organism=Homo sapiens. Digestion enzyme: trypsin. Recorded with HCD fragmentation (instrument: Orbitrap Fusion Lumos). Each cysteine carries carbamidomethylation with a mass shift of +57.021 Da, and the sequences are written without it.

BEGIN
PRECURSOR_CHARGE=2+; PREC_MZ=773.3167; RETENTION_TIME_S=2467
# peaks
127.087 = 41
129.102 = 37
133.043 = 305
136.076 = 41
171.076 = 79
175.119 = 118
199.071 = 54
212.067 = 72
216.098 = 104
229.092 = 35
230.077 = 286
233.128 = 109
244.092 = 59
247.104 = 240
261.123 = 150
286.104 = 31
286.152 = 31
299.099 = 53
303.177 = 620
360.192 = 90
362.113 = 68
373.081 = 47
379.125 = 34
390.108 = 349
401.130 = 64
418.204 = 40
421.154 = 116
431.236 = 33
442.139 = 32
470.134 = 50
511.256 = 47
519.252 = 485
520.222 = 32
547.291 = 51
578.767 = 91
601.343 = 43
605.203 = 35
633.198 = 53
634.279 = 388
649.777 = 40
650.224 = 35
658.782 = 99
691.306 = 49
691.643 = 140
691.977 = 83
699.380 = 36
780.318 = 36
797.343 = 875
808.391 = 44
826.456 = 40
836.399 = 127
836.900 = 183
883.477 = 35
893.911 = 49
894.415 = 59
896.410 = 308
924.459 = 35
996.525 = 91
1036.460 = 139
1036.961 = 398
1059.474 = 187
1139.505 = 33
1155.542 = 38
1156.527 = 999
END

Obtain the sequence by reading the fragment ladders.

The precursor ion (m/z 773.3167, charge 2+) has a neutral mass of 1544.619 Da.

y ladder, read from the C-terminal end, beginning with water plus a proton (19.018):
y1 175.119: +156.101 = R
y2 303.177: +128.058 = Q
y3 418.204: +115.027 = D
y4 519.252: +101.048 = T
y5 634.279: +115.027 = tentatively D
y6 797.343: +163.064 = Y
y7 896.410: +99.067 = V
y8 1059.474: +163.064 = Y
y9 1156.527: +97.053 = P
Taking the last y ion from MH+ leaves 389.10 = residues left unassigned

b ions read from the N-terminal end; the starting point is a proton (1.007):
b2 230.077: +229.070 = maybe D + N; order not shown
b3 390.108: +160.031 = C(+57.02)
b5 650.224: +260.116 = maybe L/I + M(+15.99), or P + Y; order not shown

Result: (229.070 Da)CPYVY(115.027 Da)TDQR, incomplete where a mass is shown.

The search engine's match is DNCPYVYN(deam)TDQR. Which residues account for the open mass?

229.070 Da is DN, whose residues add up to 229.070.
115.027 Da is N(deam), whose residues add up to 115.027.
Whole peptide: calculated 1544.620 Da, measured 1544.619.

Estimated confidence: 99%
Fragment ions:
- 133.04: immonium C(cam)
- 136.08: immonium Y
- 175.12: y1
- 212.07: b2-H2O
- 216.10: internal DQ-CO
- 230.08: b2
- 233.13: internal PY-CO
- 244.09: internal DQ
- 261.12: internal PY
- 286.15: y2-NH3
- 303.18: y2
- 360.19: internal PYV
- 362.11: a3
- 373.08: b3-NH3
- 390.11: b3
- 418.20: y3
- 421.15: internal CPY
- 470.13: b4-NH3
- 519.25: y4
- 520.22: internal CPYV
- 578.77: y9++
- 633.20: b5-NH3
- 634.28: y5
- 649.78: y10-H2O++
- 650.22: b5
- 658.78: y10++
- 780.32: y6-NH3
- 797.34: y6
- 896.41: y7
- 1059.47: y8
- 1139.51: y9-NH3
- 1156.53: y9